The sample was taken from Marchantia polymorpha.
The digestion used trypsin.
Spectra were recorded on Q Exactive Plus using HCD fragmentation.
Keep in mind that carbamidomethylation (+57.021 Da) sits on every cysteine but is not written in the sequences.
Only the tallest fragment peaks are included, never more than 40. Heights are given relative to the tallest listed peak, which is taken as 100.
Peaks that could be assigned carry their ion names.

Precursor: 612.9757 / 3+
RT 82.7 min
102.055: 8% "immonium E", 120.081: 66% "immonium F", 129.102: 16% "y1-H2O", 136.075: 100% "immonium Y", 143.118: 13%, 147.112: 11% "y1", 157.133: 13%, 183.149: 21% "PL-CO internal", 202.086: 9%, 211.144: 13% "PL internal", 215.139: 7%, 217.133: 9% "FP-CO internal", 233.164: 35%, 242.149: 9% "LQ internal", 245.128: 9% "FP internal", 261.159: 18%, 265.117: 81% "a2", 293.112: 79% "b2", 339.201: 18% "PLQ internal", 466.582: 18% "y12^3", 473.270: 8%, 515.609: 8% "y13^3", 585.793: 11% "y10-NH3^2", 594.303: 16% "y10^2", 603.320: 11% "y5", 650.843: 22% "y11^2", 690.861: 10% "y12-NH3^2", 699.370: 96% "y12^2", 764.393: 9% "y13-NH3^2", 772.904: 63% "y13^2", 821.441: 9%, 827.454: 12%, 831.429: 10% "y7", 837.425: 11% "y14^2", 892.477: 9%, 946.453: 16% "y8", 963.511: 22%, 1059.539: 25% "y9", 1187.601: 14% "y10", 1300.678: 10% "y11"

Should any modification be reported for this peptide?
None to report.

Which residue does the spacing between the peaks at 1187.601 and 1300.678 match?
The distance between the peaks is 113.077, which fits the residue mass of leucine or isoleucine (L/I), 113.084.

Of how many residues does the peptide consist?
Residues: 15.

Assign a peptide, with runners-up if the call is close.
YEFPLQLDLDRENGK (prob. 0.99)